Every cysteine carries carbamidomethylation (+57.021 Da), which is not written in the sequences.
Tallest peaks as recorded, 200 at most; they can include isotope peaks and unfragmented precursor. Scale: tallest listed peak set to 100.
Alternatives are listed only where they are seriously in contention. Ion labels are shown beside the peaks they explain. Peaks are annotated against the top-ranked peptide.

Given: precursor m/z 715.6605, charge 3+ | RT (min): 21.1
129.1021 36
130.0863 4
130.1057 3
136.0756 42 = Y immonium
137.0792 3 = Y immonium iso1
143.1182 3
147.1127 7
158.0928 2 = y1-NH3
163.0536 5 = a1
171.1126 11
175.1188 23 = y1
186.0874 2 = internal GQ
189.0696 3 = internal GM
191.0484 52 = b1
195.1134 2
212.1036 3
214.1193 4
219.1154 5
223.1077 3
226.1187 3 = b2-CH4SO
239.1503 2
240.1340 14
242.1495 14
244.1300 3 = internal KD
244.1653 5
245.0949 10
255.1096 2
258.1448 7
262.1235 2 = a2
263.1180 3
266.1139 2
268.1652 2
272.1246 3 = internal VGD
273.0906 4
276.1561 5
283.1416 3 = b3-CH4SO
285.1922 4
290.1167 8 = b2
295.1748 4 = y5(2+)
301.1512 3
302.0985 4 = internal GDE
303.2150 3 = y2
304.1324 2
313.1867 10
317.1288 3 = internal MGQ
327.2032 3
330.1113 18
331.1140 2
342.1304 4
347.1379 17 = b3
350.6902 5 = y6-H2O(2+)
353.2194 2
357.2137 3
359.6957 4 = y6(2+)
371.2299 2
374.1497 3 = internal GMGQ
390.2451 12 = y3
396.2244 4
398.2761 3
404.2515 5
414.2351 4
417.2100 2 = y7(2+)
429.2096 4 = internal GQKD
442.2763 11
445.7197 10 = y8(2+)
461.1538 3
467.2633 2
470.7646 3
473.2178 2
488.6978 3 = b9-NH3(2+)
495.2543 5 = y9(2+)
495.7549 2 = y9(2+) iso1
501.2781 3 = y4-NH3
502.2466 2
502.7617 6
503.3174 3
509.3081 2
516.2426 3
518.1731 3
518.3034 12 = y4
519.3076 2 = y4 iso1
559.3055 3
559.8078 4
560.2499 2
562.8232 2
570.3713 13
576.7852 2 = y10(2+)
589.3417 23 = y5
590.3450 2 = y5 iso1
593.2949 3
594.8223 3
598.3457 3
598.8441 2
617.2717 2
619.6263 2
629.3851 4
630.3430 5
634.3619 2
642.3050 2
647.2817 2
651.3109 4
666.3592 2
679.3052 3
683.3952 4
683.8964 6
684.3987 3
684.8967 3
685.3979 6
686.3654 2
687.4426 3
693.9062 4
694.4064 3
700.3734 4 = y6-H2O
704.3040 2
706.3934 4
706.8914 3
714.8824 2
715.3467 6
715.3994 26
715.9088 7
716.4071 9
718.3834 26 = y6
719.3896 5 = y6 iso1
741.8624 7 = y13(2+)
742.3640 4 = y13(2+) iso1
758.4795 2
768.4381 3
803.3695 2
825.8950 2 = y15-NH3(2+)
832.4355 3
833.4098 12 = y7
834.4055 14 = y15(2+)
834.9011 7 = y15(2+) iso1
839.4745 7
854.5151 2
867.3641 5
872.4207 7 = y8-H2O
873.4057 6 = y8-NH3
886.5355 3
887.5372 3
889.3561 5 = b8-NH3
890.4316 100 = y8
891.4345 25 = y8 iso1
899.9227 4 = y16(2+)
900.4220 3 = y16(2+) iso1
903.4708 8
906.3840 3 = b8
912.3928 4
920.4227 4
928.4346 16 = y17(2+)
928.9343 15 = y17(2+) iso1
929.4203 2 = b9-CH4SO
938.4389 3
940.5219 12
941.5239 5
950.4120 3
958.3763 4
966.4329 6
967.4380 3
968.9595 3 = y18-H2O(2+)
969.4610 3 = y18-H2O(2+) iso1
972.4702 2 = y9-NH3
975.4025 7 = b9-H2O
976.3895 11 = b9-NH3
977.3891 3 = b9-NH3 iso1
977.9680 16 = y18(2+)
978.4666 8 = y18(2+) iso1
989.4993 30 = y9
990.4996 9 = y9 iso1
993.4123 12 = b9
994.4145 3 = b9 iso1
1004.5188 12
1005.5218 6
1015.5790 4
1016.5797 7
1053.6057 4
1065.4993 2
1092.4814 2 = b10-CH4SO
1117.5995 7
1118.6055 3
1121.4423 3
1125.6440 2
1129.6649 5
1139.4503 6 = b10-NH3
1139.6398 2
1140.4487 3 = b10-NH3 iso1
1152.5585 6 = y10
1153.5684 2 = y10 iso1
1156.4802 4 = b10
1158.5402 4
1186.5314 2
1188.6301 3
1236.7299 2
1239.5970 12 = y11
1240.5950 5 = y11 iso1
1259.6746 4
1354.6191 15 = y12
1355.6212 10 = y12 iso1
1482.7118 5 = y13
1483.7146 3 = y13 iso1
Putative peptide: [Carbamyl]-M[Oxidation]VGMGQKDSYVGDEAQSKR
Confidence in the match: very strong, 99%
Modifications: carbamylation on the N-terminus and oxidation on M1 | Monoisotopic mass: 2143.9627 Da | Error: -1.4 ppm | Intensity explained: 56% | Cleavages seen: 17 of 18 | Precursor neutral mass: 2143.960 Da | Order not shown by the fragments: G5-Q6

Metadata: Organism(s): Homo sapiens. Conditions of this sample: clinical group: histologically normal; time: adult; material: natural killer cells; extract: basic reversed-phase peptide fractionation; method: basic reversed-phase fractionation, LTQ Orbitrap Elite; fraction: 15. Fragmentation was done with HCD.